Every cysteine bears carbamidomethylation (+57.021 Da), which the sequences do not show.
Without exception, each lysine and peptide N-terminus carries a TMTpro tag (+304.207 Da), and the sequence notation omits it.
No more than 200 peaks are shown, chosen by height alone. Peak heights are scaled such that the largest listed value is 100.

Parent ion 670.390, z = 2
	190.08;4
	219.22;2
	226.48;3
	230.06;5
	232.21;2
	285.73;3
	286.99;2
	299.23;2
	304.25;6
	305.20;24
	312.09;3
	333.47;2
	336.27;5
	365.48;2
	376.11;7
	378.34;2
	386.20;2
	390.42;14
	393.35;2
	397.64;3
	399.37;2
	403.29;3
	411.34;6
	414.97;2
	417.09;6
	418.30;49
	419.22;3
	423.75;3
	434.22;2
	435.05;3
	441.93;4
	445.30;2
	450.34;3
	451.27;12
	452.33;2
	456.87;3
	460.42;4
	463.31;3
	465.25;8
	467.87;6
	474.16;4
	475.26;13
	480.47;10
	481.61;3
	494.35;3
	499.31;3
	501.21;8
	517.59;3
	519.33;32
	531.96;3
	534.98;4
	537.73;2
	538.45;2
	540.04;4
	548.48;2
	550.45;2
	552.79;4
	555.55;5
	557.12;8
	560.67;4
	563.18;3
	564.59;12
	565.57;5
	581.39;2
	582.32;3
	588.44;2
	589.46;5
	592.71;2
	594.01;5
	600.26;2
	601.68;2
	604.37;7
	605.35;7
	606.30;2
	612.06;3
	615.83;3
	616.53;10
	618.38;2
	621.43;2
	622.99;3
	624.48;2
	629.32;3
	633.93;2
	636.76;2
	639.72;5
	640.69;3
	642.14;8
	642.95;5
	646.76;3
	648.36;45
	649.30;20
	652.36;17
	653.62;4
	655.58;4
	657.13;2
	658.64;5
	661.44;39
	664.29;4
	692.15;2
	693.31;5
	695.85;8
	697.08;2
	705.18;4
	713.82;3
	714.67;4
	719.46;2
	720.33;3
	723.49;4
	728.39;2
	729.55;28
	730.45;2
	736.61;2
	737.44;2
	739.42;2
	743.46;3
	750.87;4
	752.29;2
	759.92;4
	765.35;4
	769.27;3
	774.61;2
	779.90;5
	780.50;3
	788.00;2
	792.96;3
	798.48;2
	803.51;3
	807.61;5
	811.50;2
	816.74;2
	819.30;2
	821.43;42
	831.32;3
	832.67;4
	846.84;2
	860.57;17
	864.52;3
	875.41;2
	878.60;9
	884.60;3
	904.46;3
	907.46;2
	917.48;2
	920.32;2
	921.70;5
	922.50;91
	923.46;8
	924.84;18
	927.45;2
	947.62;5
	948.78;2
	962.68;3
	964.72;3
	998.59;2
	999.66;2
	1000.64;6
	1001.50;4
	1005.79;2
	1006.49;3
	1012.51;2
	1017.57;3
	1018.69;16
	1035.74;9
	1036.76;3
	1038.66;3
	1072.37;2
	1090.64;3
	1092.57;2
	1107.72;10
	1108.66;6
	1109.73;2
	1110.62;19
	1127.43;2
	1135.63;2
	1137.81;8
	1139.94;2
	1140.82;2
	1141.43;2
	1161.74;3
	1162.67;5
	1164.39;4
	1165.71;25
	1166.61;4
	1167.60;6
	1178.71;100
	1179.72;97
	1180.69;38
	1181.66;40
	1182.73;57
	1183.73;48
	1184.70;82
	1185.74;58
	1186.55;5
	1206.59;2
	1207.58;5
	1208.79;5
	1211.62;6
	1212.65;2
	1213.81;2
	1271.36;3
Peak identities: y4 at 480.47; y7 +PLM at 821.43; y8 +T at 922.50; b1 +I at 418.30; b2 +T at 519.33; b3 +P at 616.53; b4 +L at 729.55; b5 +M at 860.57; b6 +S at 947.62; b7 +A at 1018.69; b8 +F at 1165.71; y2-H2O at 304.25; y2-NH3 at 305.20; y4-NH3 at 463.31; y8-H2O at 904.46; b7-H2O at 1000.64; a1 at 390.42; a3 at 588.44; parent-H2O 2+ at 661.44; b1 M+1 at 419.22; y4 M+1 at 481.61; b4 M+1 at 730.45; y8 M+1 at 923.46; b6 M+1 at 948.78; b7-H2O M+1 at 1001.50; b8 M+1 at 1166.61
Candidate: ITPLMSAFR
Posterior probability: 0.99
Modifications: only the fixed ones
Formula: C55[13C]7H103N13[15N]2O15S
Theoretical neutral mass: 1338.7654 Da
Intensity explained: 27%
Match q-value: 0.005
Precursor neutral mass: 1338.765 Da

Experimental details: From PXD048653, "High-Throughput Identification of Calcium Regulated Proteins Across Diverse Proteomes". The sample was prepared from Homo sapiens. The sample: strain: HEK293T; material: cell lysate, soluble fraction after heating; treatment: thermal gradient 42-62 °C (PISA); fraction: 3. For digestion, trypsin was used. Data were collected with CID fragmentation on Orbitrap Eclipse. Expect fragment mass errors of up to 0.5 m/z.